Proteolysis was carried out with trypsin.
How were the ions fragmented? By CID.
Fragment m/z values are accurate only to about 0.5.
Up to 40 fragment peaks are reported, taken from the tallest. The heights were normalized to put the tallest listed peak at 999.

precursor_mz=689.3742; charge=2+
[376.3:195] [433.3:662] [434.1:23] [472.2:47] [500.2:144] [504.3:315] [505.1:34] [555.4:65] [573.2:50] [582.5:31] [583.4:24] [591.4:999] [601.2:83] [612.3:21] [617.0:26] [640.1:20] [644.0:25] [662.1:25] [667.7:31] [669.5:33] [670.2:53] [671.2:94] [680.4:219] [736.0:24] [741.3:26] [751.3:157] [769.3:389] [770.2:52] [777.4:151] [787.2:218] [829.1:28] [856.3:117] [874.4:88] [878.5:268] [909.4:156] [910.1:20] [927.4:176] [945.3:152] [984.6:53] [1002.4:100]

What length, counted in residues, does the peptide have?
12 amino acid residues.

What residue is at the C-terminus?
Lysine, written K.

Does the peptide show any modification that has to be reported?
Yes. What should be reported: a TMT 6/10/11-plex tag on K12.

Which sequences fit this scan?
DVDGLTSVSAGK(+229.16) (99%)

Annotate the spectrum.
[(376.3, "y1"), (433.3, "y2"), (472.2, "a5"), (500.2, "b5"), (504.3, "y3"), (582.5, "y10(2+)"), (591.4, "y4"), (601.2, "b6"), (680.4, "p-18(2+)"), (769.3, "b8-18"), (770.2, "b8-18 13C"), (777.4, "y6"), (787.2, "b8"), (874.4, "b9"), (878.5, "y7"), (927.4, "b10-18"), (945.3, "b10"), (1002.4, "b11")]